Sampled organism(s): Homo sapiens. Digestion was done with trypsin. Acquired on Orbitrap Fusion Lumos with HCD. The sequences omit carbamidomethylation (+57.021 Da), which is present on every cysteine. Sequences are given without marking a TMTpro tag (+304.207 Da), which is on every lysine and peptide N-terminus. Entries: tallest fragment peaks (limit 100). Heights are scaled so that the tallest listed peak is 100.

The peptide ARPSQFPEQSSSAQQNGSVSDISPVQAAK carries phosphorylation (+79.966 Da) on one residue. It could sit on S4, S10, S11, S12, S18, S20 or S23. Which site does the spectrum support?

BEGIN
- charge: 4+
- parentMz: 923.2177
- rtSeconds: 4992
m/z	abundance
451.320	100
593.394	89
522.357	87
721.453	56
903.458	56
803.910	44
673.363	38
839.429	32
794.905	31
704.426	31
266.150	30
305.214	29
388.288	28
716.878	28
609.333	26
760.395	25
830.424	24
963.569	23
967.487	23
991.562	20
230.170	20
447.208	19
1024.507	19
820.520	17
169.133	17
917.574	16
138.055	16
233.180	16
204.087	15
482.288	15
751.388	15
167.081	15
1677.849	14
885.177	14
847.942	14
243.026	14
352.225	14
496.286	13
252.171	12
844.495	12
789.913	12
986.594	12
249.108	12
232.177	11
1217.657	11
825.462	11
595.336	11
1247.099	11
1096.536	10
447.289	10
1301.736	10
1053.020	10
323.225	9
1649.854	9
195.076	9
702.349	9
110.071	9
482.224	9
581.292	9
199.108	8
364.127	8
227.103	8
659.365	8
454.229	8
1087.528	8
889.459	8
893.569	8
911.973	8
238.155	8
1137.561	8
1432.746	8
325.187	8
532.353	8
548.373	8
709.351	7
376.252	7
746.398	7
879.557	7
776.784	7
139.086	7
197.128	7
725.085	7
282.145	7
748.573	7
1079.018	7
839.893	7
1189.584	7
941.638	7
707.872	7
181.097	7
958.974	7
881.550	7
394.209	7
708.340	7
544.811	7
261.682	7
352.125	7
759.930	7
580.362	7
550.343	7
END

It is on S23, making the peptide ARPSQFPEQSSSAQQNGSVSDIS(ph)PVQAAK. What is seen for b20^2 at 1189.584 and b21^2 at 1247.099 fits S23 and does not fit S20. The modification must be on S23, not on S18, to fit b18^2 at 1096.536, b20^2 at 1189.584 and b21^2 at 1247.099. For b12^2 at 803.910, b13^2 at 839.429 and b14^2 at 903.458, S23 gives a match and placement on S12 gives none.

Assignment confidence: near certain
Ion assignments: 169.133 [internal-PV-CO] | 197.128 [internal-PV] | 199.108 [internal-PE-CO] | 227.103 [internal-PE] | 261.682 [y2^2] | 305.214 [cleaved tag] | 325.187 [internal-PVQ] | 364.127 [internal-S(ph)PV] | 376.252 [b1] | 451.320 [y1] | 496.286 [b6^2] | 522.357 [y2] | 532.353 [b2] | 544.811 [b7^2] | 550.343 [y8-H3PO4^2] | 593.394 [y3] | 609.333 [b8^2] | 673.363 [b9^2] | 704.426 [y4-NH3] | 707.872 [b10-H2O^2] | 716.878 [b10^2] | 721.453 [y4] | 751.388 [b11-H2O^2] | 760.395 [b11^2] | 794.905 [b12-H2O^2] | 803.910 [b12^2] | 820.520 [y5] | 830.424 [b13-H2O^2] | 839.429 [b13^2] | 844.495 [b5] | 903.458 [b14^2] | 917.574 [y6] | 958.974 [b15-NH3^2] | 963.569 [a6] | 967.487 [b15^2] | 986.594 [y7-H3PO4] | 991.562 [b6] | 1024.507 [b16^2] | 1053.020 [b17^2] | 1087.528 [b18-H2O^2] | 1096.536 [b18^2] | 1137.561 [b19-NH3^2] | 1189.584 [b20^2] | 1217.657 [b8] | 1247.099 [b21^2] | 1301.736 [y10-H3PO4] | 1432.746 [b10] | 1649.854 [a13] | 1677.849 [b13]